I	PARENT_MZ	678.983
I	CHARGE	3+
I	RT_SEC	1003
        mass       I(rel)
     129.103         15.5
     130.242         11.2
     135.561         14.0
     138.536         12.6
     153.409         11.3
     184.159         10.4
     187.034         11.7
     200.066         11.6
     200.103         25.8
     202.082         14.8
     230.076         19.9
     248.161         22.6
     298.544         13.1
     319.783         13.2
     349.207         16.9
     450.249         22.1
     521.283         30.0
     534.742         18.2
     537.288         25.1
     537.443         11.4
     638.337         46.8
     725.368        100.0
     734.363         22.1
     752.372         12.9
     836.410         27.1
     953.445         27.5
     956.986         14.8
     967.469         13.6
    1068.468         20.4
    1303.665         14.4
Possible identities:
- AQIHASGSSNDNQSTSTTTK, probability 0.99
Mods: none
Molecular formula: C79H131N27O36
Monoisotopic mass: 2033.9250 Da
Share of listed intensity explained: 72%
Bonds covered: 11 of 19
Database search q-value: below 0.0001
Source protein: Glutathione S-transferase C-terminal domain-containing protein homolog (LOC113508878, A0A7E5X3N4)
Taxon: Trichoplusia ni
Neutral mass: 2033.927 Da
Residues the ladder does not order: A1-Q2, I3-H4, S6-S8, S9-N10, N12-Q13, S16-T17, T19-K20
Marked peaks: y1-H2O (129.10), b2 (200.10), int. SN (202.08), int. ND (230.08), y2 (248.16), y3 (349.21), b4 (450.25), b5 (521.28), b11²⁺ (534.74), y5 (537.29), y6 (638.34), y7 (725.37), b8-H2O (734.36), b8 (752.37), b10 (953.45), y9 (967.47), b11 (1068.47)

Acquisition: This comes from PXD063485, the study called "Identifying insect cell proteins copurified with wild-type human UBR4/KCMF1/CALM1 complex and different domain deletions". Taxonomy: Trichoplusia ni. The sample: strain: High Five cells; material: purified recombinant human UBR4/KCMF1/CALM1 complex with copurified insect proteins; extract: HisTrap affinity and size-exclusion purification. The proteins were cleaved with trypsin. Setup: Orbitrap Exploris 480, HCD.